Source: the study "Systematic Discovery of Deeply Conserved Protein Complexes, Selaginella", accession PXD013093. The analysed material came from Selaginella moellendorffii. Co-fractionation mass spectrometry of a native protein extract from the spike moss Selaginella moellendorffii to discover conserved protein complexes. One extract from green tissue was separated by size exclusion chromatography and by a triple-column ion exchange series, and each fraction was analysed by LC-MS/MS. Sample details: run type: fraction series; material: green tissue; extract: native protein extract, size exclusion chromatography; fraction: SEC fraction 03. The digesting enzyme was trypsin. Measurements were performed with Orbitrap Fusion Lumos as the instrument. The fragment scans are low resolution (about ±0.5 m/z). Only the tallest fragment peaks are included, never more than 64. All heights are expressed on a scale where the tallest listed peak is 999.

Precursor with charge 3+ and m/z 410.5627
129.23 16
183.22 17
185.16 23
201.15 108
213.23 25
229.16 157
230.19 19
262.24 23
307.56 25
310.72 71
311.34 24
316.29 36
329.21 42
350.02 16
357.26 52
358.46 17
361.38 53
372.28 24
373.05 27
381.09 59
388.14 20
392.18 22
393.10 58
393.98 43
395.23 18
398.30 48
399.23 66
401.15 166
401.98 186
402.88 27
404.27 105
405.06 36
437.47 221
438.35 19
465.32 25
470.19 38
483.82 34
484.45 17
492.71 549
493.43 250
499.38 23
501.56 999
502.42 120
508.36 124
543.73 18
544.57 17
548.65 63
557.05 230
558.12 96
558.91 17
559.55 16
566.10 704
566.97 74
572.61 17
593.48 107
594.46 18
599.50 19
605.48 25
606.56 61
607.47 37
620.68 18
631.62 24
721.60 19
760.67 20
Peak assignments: a2 = 201.15; b2 = 229.16; y5^2 = 316.29; a3 = 329.21; b3 = 357.26; y7^2 = 437.47; b4 = 470.19; y8-H2O^2 or y8-NH3^2 = 492.71; y8^2 = 501.56; y9-H2O^2 = 557.05; y9^2 = 566.10; y5 = 631.62
First choice: VEQLEENLKK
Conf.: very strong, 99%
Monoisotopic mass: 1228.6663 Da; Explained intensity: 56%; Backbone bonds with an ion: 5 of 9; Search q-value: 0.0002; From protein: Uncharacterized protein (SELMODRAFT_438826, D8QZQ0); Species: Selaginella moellendorffii; Order taken from the database: E6-K10